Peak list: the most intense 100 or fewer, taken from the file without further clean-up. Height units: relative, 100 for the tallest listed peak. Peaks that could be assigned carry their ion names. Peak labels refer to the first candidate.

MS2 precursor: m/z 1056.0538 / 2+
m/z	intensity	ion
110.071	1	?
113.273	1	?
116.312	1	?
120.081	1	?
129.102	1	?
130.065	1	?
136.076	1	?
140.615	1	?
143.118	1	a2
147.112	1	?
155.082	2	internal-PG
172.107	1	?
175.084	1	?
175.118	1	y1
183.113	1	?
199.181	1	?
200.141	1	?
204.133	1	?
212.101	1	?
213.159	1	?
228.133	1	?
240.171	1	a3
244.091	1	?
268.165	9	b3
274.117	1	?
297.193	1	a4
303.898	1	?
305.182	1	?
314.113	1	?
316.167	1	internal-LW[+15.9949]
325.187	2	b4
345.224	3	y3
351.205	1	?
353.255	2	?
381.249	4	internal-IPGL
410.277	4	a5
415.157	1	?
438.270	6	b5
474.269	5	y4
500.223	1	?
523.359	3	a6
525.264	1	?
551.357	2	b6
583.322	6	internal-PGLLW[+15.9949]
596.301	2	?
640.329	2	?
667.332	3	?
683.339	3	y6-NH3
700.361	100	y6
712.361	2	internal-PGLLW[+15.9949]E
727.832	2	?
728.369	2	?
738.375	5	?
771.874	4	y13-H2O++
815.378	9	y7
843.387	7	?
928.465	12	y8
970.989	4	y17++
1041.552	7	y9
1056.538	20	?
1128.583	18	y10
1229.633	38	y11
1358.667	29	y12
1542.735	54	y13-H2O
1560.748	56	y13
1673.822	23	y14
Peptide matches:
- GIPGLLW[+15.9949]ETSLLDPEEGIR (prob. 90%)
Modified residues: oxidation on W7 | Formula: C95H151N23O31 | Calculated monoisotopic mass: 2110.0946 Da | Precursor mass error: -0.8 ppm | Backbone bonds with an ion: 15 of 18 | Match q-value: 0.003 | Neutral mass: 2110.093 Da | Order not fixed by the main ion series: G1-I2, P14-E15, G17-I18

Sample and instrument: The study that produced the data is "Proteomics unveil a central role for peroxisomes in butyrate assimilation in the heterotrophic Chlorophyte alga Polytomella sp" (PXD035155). Organism of origin: Polytomella sp. SAG 198.80. Conditions of this sample: strain: SAG 198.80; material: cells; medium: HAP medium with acetate (1 gC/L); time: exponential growth phase. Digestion of the proteins employed trypsin. MS instrument: Q Exactive HF.